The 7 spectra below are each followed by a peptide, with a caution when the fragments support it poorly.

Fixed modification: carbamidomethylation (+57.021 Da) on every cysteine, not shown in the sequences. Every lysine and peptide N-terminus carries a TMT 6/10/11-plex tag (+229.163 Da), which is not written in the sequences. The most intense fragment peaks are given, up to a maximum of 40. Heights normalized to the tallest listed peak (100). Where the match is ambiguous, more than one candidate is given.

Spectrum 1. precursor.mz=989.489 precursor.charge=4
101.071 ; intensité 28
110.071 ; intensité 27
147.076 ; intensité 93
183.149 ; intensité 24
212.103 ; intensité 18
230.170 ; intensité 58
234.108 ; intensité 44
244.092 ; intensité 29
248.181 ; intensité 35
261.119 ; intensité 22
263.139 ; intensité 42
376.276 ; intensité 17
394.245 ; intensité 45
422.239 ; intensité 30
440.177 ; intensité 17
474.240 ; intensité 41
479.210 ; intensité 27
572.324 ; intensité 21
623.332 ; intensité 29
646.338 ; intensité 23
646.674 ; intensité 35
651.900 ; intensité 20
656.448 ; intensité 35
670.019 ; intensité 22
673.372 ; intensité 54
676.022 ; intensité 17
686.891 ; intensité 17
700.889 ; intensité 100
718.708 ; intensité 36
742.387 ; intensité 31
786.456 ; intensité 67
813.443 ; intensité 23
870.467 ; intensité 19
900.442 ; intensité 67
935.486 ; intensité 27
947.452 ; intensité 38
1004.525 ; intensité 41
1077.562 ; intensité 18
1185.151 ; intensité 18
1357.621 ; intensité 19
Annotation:
Imm-Q	101.071
Imm-H	110.071
y1	147.076
internal PGG	212.103
tag ion	230.170
y2	234.108
internal PGGPI	422.239
y5	479.210
b12+++	623.332
b8-H3PO4++	651.900
b2-H3PO4	656.448
b14+++	676.022
b8++	700.889
b15+++	718.708
b16+++	742.387
b10++	813.443
b11++	870.467
y10	900.442
b14-H2O++	1004.525
b15++	1077.562
b18-H3PO4++	1185.151
y15	1357.621
Peptide call: KS[+79.9663]PEHLGLPQNQSAQALEMPN[+0.9840]GSTPGGPITSGSQ (confidence 0.85)
Elemental formula: C159[13C]8H271N44[15N]2O60PS
Explained intensity: 58%
Cleavages seen: 12 of 33

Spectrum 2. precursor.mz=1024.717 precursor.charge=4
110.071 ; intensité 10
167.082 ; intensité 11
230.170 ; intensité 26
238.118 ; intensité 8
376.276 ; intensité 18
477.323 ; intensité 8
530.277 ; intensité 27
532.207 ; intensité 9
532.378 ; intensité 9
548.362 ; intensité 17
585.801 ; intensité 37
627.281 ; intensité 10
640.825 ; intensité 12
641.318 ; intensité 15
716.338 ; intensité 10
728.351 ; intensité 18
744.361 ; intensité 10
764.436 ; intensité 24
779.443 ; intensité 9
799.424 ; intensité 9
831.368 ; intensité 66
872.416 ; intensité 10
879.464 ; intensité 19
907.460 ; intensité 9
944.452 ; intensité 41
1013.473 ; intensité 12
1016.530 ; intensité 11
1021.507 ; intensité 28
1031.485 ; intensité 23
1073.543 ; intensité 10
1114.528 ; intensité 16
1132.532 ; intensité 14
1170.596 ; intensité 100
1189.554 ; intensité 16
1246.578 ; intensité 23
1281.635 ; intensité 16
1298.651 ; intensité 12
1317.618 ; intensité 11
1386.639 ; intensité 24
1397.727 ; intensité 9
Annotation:
Imm-H	110.071
tag ion	230.170
y1	376.276
y2	477.323
b3	530.277
internal PMSES	532.207
y3	548.362
y9++	585.801
y10-H2O++	640.825
y10-NH3++	641.318
b5	716.338
y5	764.436
y13++	799.424
b6	831.368
y6	879.464
y15++	907.460
b7	944.452
b8-H3PO4	1013.473
y7	1016.530
y17++	1021.507
y8	1073.543
y9	1170.596
y10-NH3	1281.635
y10	1298.651
b13-H3PO4	1386.639
y11	1397.727
Peptide call: GQN[+0.9840]GEDLS[+79.9663]TGGASPSAEGEPMSESLVQPGHDSEATK (confidence 0.85)
Elemental formula: C159[13C]8H266N43[15N]2O70PS
Explained intensity: 75%
Cleavages seen: 17 of 35

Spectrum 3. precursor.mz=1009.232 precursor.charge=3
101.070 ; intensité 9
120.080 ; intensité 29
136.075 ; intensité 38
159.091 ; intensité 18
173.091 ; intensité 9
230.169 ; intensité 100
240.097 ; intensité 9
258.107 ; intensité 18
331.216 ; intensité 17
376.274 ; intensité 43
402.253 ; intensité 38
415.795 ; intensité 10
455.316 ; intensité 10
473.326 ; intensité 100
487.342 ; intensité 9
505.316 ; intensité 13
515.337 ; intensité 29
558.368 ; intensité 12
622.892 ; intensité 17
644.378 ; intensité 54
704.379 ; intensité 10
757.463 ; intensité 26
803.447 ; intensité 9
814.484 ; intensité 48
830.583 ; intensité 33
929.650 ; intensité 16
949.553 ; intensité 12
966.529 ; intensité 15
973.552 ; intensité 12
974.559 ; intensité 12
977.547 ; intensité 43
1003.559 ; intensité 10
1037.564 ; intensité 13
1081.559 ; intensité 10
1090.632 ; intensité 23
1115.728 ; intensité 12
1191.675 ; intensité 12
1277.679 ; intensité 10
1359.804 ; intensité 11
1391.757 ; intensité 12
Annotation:
Imm-Q	101.070
Imm-F	120.080
Imm-Y	136.075
Imm-W	159.091
internal TA	173.091
tag ion	230.169
internal EQ-H2O	240.097
internal EQ	258.107
b1	331.216
y1	376.274
b2	402.253
y3++	415.795
y2-H2O	455.316
y2	473.326
a3	487.342
b3	515.337
y5++	558.368
y6++	622.892
b4	644.378
b5	757.463
b6	814.484
y3	830.583
y4	929.650
a7	949.553
b7	977.547
precursor-NH3+++	1003.559
b8	1090.632
y5	1115.728
b9	1191.675
y7	1359.804
b11	1391.757
Peptide call: TAIELGYLTAEQFDEWVKPK (confidence 0.99)
Elemental formula: C133[13C]12H224N27[15N]3O39
Explained intensity: 89%
Cleavages seen: 17 of 19

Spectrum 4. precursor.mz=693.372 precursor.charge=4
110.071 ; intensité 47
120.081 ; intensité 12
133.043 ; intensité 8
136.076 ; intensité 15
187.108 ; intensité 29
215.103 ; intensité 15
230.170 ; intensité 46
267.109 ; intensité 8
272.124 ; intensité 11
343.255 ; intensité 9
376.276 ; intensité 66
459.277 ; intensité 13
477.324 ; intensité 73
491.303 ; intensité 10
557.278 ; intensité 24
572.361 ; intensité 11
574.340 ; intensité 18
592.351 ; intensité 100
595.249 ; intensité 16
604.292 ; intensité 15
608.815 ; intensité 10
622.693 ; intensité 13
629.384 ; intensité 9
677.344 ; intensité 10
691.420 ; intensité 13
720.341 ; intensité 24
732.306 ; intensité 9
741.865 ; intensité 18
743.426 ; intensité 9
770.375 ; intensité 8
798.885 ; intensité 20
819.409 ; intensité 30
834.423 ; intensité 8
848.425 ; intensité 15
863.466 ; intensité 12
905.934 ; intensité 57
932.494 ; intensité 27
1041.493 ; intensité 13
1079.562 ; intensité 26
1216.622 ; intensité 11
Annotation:
Imm-H	110.071
Imm-C(cam)	133.043
tag ion	230.170
y1	376.276
b2	459.277
y2	491.303
b3	572.361
b4	629.384
b5	743.426
y5	848.425
Peptide call: QTIGNSCGTIGLIHAVAN[+0.9840]NQDK (confidence 0.35) or QTIGNSCGTIGLIHAVANN[+0.9840]QDK (confidence 0.35) or QTIGNSCGTIGLIHAVANNQDK selected as M+1 (confidence 0.10)

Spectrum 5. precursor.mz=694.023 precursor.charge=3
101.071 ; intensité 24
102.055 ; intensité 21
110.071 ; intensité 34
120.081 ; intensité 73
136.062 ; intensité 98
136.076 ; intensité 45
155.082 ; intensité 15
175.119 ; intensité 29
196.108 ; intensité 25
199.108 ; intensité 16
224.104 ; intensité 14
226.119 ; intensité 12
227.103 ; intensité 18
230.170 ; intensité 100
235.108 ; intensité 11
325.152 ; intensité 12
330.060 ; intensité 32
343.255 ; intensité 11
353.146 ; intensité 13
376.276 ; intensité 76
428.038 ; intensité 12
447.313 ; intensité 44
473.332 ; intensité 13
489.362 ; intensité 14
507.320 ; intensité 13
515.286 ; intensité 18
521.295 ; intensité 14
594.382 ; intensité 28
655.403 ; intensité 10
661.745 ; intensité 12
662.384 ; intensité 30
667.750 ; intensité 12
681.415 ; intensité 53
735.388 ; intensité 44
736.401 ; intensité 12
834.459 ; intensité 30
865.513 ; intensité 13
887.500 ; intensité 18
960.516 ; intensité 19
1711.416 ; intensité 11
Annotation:
Imm-E	102.055
Imm-F	120.081
Imm-Y	136.076
tag ion	230.170
y1	376.276
y2	447.313
b3	521.295
y3	594.382
y4	681.415
b5	735.388
b6	834.459
Peptide call: AYGVDVGS[+79.9663]PEISFAK selected as M+2 (confidence 0.99)
Elemental formula: C86[13C]8H147N18[15N]2O30P
Explained intensity: 48%
Cleavages seen: 7 of 14

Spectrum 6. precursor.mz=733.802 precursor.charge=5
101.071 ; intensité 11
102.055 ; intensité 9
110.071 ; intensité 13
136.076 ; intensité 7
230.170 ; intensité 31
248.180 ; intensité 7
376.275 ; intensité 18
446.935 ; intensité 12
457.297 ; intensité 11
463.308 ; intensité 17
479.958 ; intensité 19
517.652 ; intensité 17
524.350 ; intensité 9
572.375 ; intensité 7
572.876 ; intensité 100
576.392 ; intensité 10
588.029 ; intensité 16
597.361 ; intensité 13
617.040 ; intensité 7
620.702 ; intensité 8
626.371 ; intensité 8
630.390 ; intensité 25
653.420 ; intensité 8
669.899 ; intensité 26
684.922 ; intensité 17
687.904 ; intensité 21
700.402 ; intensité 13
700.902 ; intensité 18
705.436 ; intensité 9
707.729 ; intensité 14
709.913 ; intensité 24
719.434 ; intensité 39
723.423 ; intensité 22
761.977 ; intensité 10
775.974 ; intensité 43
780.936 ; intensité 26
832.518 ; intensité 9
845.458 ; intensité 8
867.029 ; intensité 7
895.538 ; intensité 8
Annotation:
Imm-E	102.055
tag ion	230.170
y1	376.275
b8+++	446.935
y2	463.308
b9+++	479.958
b10+++	517.652
y5++	524.350
y6++	572.876
y3	576.392
y7++	630.390
b8++	669.899
y8++	687.904
b9++	719.434
y9++	723.423
b10++	775.974
y10++	780.936
b11++	832.518
y11++	845.458
b12-H3PO4++	867.029
b13-H3PO4++	895.538
Peptide call: KPARPNSEVLLS[+79.9663]GSEDADDPNKLSK selected as M+1 (confidence 0.95)
Elemental formula: C144[13C]16H268N37[15N]4O53P
Explained intensity: 68%
Cleavages seen: 14 of 24

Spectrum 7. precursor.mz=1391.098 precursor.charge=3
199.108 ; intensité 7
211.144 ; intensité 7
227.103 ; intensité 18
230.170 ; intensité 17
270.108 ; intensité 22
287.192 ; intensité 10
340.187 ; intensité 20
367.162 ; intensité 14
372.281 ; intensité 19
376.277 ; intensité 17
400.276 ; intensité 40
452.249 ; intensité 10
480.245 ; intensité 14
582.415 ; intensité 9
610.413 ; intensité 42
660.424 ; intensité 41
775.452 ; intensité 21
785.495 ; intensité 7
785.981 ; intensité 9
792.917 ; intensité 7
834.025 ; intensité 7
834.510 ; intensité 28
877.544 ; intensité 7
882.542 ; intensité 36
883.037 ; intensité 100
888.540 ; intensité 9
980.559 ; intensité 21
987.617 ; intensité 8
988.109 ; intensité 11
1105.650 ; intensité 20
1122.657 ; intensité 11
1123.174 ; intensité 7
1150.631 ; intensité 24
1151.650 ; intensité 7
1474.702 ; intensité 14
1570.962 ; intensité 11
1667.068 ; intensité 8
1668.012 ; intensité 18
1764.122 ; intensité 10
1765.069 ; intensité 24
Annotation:
internal PT	199.108
internal IP	211.144
internal PE	227.103
tag ion	230.170
internal PGD	270.108
b1	287.192
internal PEL	340.187
internal PGDP	367.162
a2	372.281
y1	376.277
b2	400.276
internal PGDPL	480.245
a4	582.415
b4	610.413
y4	660.424
y5	775.452
y10++	785.981
y11++	834.510
y12++	883.037
y6	888.540
b8	980.559
y14++	988.109
y17++	1122.657
b10-H3PO4	1150.631
b12	1474.702
y10	1570.962
y11	1668.012
y12	1765.069
Peptide call: GIPLPTGDTS[+79.9663]PEPELLPGDPLPPPKEVIN[+0.9840]GNIK selected as M+1 (confidence 0.90)
Elemental formula: C178[13C]12H309N39[15N]3O59P
Explained intensity: 82%
Cleavages seen: 14 of 32

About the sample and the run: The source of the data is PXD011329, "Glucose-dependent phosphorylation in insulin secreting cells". The biological source of the sample is Rattus norvegicus. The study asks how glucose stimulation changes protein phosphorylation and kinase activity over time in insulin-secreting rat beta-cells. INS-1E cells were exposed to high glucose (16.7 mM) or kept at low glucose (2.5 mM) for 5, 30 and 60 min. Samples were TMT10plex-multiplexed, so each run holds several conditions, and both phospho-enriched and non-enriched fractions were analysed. The peptides result from digestion with trypsin. Tandem mass spectra were obtained on LTQ Orbitrap Elite.